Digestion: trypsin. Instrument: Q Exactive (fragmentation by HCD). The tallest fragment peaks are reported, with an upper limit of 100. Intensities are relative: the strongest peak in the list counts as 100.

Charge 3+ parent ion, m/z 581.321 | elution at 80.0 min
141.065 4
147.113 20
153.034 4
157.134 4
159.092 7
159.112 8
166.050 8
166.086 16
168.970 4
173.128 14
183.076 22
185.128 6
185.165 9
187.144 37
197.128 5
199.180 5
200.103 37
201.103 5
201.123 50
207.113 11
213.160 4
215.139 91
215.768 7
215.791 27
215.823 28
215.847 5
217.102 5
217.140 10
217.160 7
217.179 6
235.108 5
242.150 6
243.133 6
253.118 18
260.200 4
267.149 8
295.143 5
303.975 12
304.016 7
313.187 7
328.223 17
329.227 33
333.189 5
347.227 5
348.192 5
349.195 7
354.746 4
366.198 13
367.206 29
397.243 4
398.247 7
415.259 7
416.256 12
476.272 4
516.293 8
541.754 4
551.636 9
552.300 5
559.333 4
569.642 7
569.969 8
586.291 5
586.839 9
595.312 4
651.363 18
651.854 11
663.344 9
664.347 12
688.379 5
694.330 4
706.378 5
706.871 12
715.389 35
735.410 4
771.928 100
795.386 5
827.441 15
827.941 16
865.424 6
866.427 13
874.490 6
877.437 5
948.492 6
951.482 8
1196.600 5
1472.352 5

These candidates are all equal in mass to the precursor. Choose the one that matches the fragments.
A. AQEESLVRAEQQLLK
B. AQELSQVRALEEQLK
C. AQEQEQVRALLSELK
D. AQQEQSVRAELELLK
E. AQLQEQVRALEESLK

The answer is AQLQEQVRALEESLK, option E. Matched b and y ion counts: 5 for A, 4 for B, 5 for C, 5 for D and 10 for E.

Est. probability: 99%
Peaks accounted for: {"y1": 147.113, "b2-NH3": 183.076, "b2": 200.103, "y2": 260.200, "b3": 313.187, "y3": 347.227, "y4": 476.272, "y10++": 586.839, "y11++": 651.363, "y12-H2O++": 706.378, "y12-NH3++": 706.871, "y12++": 715.389, "y13++": 771.928, "y14-NH3++": 827.441, "y14-NH3++ M+1": 827.941}